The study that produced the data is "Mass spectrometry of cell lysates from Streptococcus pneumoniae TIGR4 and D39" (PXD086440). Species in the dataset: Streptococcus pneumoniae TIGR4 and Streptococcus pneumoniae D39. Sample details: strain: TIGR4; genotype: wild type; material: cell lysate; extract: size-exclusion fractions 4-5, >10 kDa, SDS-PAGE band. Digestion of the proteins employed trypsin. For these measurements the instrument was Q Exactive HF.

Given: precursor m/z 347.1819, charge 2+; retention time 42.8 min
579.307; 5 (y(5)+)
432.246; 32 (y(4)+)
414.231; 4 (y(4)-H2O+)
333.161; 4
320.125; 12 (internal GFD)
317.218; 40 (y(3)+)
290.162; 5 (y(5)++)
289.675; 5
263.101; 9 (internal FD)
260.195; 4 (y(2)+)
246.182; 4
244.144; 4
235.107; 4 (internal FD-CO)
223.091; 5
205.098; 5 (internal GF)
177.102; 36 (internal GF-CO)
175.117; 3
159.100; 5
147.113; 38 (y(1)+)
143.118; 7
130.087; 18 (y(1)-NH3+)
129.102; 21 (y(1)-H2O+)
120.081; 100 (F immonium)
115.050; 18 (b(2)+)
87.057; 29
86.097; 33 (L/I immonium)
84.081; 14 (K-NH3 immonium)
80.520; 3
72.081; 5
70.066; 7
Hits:
- GGFDGLK	99%
Modifications: none | Bonds covered: 5 of 6 | Measured neutral mass: 692.349 Da | Residues whose order the peaks leave open: none